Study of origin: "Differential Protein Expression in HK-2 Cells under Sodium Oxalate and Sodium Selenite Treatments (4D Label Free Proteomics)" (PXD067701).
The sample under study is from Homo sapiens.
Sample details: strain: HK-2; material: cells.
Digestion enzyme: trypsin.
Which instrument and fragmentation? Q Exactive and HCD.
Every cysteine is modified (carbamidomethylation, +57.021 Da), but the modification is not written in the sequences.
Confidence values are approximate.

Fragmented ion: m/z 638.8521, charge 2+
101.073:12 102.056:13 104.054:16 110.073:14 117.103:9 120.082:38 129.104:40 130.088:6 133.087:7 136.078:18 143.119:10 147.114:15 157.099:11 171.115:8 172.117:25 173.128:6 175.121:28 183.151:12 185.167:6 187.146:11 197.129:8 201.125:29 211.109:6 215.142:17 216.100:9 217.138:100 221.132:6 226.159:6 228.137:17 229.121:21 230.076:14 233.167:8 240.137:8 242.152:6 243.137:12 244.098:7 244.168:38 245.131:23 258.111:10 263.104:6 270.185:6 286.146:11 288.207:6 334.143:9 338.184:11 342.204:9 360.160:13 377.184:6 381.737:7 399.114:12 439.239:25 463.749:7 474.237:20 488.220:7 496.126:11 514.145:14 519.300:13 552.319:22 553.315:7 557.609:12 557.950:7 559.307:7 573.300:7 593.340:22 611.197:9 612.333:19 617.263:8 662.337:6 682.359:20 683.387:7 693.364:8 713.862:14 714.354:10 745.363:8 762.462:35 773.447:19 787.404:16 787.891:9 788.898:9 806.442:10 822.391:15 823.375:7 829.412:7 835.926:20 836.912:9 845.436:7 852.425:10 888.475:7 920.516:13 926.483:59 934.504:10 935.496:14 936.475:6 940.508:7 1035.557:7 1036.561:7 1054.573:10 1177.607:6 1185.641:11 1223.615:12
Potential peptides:
#1 VGEAFTILSDPK - 0.90
Chemical formula: C58H93N13O19 | Calculated monoisotopic mass: 1275.6711 Da | Precursor error: +14.5 ppm | Bond coverage: 5 of 11 | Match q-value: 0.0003 | Taxon: Homo sapiens | Precursor neutral mass: 1275.690 Da | Specificity: one end was not made by the enzyme
Fragment matches:
- 102.056: Imm-E
- 120.082: Imm-F
- 129.104: a(2)
- 130.088: y(1)-NH3
- 147.114: y(1)
- 157.099: b(2)
- 226.159: y(2)-H2O
- 244.168: y(2)
- 773.447: y(7)
- 920.516: y(8)